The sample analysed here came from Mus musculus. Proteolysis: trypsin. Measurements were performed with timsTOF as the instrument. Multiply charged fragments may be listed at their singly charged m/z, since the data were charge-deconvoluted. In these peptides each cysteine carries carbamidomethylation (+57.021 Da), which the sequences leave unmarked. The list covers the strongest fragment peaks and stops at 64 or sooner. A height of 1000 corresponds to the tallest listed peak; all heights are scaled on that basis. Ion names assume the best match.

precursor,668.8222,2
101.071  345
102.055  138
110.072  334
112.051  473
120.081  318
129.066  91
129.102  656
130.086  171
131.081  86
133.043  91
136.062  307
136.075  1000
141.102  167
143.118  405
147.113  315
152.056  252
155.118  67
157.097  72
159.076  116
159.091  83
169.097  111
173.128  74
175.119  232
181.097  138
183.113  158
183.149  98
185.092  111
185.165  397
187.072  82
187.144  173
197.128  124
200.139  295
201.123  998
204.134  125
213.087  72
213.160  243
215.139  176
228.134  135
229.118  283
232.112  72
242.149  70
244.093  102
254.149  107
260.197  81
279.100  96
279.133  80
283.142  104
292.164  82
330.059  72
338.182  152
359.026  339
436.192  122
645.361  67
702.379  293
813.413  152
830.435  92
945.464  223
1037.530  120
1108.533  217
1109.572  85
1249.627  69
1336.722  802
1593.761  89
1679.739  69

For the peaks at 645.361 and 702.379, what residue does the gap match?
The observed gap, 57.018, agrees with the residue mass of glycine (G), 57.021.

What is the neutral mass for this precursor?
1335.630 Da, obtained as 2 × (m/z − 1.00728).

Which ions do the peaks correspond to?
147.113 (y1 +K), 260.197 (y2 +I), 645.361 (y6), 702.379 (y7 +G), 830.435 (y8 +Q), 945.464 (y9 +D), 1108.533 (y10 +Y), 229.118 (b2 +DI), 129.102 (y1-H2O), 130.086 (y1-NH3), 813.413 (y8-NH3), 201.123 (a2), 244.093 (internal-GGE), 101.071 (immonium Q), 102.055 (immonium E), 136.075 (immonium Y)

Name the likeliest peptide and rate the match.
DIYDQGGEQAIK
ID confidence: 99%

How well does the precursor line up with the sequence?
The error is -0.6 ppm, given a calculated m/z of 668.8226.